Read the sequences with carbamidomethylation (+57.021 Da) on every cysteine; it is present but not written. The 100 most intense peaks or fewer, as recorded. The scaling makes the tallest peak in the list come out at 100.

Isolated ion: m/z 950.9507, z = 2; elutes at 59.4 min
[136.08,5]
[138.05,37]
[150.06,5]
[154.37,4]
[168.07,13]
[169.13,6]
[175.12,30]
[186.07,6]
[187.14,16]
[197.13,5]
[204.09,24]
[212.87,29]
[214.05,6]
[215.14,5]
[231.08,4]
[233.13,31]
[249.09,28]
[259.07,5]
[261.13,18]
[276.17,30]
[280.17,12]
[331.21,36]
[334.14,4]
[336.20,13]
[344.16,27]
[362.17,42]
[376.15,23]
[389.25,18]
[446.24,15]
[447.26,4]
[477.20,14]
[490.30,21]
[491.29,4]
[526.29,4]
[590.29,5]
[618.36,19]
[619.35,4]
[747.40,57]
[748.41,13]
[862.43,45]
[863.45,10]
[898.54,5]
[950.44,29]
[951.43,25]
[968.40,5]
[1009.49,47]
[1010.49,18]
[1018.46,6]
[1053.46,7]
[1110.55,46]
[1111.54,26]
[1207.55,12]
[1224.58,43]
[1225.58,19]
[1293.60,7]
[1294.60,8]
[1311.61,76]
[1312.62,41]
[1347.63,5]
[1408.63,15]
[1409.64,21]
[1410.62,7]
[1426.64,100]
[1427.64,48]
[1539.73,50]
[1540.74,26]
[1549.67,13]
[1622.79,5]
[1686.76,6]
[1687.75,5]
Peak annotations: 175.12 y1 | 276.17 y2 | 389.25 y3 | 490.30 y4 | 618.36 y5 | 747.40 y6 | 862.43 y7 | 1009.49 y8 | 1110.55 y9 | 1224.58 y10 | 1311.61 y11 | 1426.64 y12 | 1539.73 y13 | 1686.76 y14 | 215.14 b2 | 362.17 b3 | 590.29 b5 | 1207.55 y10-NH3 | 1293.60 y11-H2O | 1408.63 y12-H2O | 197.13 b2-H2O | 344.16 b3-H2O | 526.29 b5-CH4SO | 187.14 a2 | 231.08 internal TM[Oxidation]-H2O | 233.13 internal M[Oxidation]I-CO | 249.09 internal TM[Oxidation] | 261.13 internal M[Oxidation]I | 376.15 internal M[Oxidation]ID | 477.20 internal TM[Oxidation]ID | 748.41 y6 isotope | 1010.49 y8 isotope | 1225.58 y10 isotope | 1294.60 y11-H2O isotope | 1312.62 y11 isotope | 1409.64 y12-H2O isotope | 1427.64 y12 isotope | 1540.74 y13 isotope | 1687.75 y14 isotope
Peptide candidates: {"LTM[Oxidation]IDSNTFDEQTITR": "very strong"}
Error: -0.8 ppm; Bonds covered: 14 of 15; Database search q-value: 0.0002; From protein: VWFD domain-containing protein (DPMN_105036, A0A9D4H8U5); Neutral mass: 1899.887 Da; Order taken from the database: L1-T2

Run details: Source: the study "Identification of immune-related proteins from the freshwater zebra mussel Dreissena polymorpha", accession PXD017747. The biological source of the sample is Dreissena polymorpha. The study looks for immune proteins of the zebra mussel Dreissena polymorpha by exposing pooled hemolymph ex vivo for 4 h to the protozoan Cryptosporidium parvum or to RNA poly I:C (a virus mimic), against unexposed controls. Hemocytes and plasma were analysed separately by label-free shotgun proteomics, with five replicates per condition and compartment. Digestion enzyme: trypsin. For these measurements the instrument was Q Exactive HF.